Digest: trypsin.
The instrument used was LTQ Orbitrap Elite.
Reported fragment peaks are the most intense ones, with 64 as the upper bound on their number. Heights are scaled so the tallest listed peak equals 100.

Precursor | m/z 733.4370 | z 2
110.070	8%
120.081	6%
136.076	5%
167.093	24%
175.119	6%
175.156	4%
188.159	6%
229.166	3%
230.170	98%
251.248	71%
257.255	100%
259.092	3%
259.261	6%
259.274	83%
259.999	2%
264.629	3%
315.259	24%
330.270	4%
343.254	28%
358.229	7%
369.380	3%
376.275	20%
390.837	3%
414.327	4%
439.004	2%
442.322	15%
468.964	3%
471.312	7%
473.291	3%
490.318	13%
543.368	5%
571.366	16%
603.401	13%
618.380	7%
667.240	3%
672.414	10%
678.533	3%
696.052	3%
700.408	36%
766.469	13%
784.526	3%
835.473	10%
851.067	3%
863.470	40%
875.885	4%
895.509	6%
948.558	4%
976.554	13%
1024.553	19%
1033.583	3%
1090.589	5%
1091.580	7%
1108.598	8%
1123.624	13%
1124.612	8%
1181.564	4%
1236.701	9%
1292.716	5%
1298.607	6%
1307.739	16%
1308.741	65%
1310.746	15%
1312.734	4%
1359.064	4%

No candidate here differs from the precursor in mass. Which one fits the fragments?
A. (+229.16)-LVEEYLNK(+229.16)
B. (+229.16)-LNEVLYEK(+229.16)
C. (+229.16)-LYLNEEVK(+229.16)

A: (+229.16)-LVEEYLNK(+229.16).

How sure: 0.99
What each peak is: y1 at 376.275 | y2 at 490.318 | y3 at 603.401 | y4 at 766.469 | y5 at 895.509 | y6 at 1024.553 | y7 at 1123.624 | b1 at 343.254 | b2 at 442.322 | b3 at 571.366 | b4 at 700.408 | b5 at 863.470 | b6 at 976.554 | b7 at 1090.589 | y2-NH3 at 473.291 | a1 at 315.259 | a2 at 414.327 | a3 at 543.368 | a4 at 672.414 | a5 at 835.473 | a6 at 948.558 | Imm-Y at 136.076 | intact tag at 230.170